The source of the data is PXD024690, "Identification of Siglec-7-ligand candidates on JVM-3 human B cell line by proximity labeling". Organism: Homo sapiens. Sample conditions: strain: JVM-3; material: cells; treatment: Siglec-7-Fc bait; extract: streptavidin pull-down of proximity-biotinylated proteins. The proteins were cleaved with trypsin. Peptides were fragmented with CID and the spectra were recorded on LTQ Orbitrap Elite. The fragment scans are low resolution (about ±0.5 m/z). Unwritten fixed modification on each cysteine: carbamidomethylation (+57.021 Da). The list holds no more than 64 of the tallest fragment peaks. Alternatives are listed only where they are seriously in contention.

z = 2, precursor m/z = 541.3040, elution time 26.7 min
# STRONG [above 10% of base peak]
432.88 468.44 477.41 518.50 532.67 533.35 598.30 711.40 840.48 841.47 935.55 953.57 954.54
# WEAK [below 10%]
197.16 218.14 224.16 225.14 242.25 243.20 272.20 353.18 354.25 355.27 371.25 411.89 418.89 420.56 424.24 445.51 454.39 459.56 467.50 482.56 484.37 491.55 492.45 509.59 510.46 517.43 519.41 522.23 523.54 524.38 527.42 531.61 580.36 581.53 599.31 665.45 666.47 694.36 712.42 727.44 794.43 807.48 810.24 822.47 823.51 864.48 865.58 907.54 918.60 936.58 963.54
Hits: {"KIEIS(+27.99)QHAK": "90%"}
Elemental formula: C47H80N14O15
Mass error: +0.6 ppm
Intensity explained: 71%
Cleavages seen: 7 of 8
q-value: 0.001
Protein: Large ribosomal subunit protein eL43 (RPL37A, P61513)
Residues: 28-36
Neutral mass: 1080.593 Da
Labelled peaks: 532.67 precursor-18^2; 840.48 y_7; 953.57 y_8; 477.41 y_8^2; 711.40 y_6; 841.47 y_7 13C; 468.44 b_8^2 or y_8-18^2; 954.54 y_8 13C; 935.55 b_8; 432.88 b_7^2; 598.30 y_5; 864.48 b_7; 822.47 y_7-18; 712.42 y_6 13C; 242.25 b_2; 371.25 b_3; 580.36 y_5-18; 218.14 y_2; 484.37 b_4; 907.54 a_8; 865.58 b_7 13C; 355.27 y_3; 727.44 b_6; 354.25 b_3-17; 918.60 b_8-17; 225.14 b_2-17; 694.36 y_6-17; 353.18 b_3-18; 581.53 y_5-18 13C